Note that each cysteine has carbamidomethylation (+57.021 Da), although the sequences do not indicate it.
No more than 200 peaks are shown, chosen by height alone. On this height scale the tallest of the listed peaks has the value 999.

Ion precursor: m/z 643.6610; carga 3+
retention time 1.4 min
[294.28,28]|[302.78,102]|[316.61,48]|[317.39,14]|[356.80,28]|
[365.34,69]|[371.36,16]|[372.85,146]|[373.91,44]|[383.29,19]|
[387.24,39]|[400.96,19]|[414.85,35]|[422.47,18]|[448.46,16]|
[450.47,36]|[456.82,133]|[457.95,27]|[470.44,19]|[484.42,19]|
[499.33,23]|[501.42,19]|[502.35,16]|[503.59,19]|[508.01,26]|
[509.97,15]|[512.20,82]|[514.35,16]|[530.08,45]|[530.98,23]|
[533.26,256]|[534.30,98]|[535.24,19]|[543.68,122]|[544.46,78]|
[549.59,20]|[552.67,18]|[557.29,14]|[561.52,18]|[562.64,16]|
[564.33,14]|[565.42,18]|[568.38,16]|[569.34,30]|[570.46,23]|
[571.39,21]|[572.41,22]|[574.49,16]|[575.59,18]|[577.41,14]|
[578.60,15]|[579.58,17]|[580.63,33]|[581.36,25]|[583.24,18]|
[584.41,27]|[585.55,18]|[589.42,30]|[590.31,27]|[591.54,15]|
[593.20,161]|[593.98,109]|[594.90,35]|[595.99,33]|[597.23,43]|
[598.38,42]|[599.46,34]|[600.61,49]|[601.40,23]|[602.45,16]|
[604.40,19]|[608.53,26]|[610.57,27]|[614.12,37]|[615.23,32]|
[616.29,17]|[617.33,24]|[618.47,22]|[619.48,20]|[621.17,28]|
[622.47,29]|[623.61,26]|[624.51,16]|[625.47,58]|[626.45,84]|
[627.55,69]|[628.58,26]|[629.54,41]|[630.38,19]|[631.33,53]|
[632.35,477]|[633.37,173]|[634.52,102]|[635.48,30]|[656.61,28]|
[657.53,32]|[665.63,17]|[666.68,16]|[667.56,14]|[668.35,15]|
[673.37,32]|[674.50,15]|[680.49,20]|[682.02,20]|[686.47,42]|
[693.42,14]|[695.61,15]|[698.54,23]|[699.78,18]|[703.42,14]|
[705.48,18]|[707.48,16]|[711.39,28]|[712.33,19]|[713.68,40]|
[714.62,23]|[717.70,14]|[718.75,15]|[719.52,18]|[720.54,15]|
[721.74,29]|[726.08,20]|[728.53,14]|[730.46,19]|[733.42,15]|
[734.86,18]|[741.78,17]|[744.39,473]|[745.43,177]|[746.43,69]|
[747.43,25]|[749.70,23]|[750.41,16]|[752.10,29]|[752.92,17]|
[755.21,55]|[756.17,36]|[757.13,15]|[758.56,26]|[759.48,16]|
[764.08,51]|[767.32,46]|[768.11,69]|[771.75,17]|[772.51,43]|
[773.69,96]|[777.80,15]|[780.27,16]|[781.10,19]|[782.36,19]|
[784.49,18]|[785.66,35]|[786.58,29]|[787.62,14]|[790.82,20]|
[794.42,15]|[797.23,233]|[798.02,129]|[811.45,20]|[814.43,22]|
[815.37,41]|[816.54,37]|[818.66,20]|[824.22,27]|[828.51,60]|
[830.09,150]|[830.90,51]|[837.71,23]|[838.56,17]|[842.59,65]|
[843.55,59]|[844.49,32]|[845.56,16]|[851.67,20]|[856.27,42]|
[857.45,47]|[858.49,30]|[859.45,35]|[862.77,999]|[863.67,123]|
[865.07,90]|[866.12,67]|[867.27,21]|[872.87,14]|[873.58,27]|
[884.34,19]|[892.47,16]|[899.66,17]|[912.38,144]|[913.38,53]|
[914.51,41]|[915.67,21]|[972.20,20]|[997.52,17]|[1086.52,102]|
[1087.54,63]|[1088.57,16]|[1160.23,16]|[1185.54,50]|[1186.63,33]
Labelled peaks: 387.24 -> y3; 744.39 -> y6; 372.85 -> y6++; 797.23 -> b8; 1086.52 -> b11; 543.68 -> b11++; 593.20 -> b12++ or y11-H2O++; 745.43 -> y6 iso1; 1087.54 -> b11 iso1
Best candidate: ALIEGIEASMAVPLM[Oxidation]PDR
Estimated probability: 99%
Mods: oxidation on M15; Formula: C83H141N21O27S2; Backbone bonds with an ion: 4 of 17; Neutral mass: 1927.961 Da; Stretches of unproven order: A1-A8, S9-A11, P13-M15, P16-R18

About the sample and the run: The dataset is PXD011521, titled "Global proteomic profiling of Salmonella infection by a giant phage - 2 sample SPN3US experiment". Digestion enzyme: trypsin. Instrument: LTQ Orbitrap Velos. The fragment scans are low resolution (about ±0.5 m/z).